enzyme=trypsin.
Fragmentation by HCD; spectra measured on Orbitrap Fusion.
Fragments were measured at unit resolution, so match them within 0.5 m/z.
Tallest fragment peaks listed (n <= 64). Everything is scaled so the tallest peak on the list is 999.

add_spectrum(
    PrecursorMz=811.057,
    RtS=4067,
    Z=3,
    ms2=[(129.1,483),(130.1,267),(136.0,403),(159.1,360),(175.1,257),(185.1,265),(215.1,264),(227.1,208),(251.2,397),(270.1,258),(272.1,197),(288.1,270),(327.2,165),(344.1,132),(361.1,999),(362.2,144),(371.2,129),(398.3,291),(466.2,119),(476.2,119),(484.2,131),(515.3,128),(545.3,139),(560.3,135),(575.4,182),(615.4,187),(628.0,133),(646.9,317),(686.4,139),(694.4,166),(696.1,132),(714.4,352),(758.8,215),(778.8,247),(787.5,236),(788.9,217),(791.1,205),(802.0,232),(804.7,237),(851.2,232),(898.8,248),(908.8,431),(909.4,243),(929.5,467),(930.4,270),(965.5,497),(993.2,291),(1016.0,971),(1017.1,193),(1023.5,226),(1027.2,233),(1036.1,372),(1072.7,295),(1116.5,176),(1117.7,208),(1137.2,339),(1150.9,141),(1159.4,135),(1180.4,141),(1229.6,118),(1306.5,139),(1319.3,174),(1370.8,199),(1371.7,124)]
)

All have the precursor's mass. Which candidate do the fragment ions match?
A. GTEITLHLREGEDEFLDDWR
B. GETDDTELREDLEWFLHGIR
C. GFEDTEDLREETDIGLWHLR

A

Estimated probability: 0.99
Annotated peaks: y1 at 175.1; b3-H2O at 270.1; b3 at 288.1; y2 at 361.1; y2 isotope at 362.2; y3 at 476.2; b5-H2O at 484.2; b6 at 615.4; b14++ at 791.1; y6 at 851.2; y14++ at 908.8; y15++ at 965.5; y16++ at 1016.0; b18-H2O++ at 1027.2; b18++ at 1036.1; y17++ at 1072.7; y18++ at 1137.2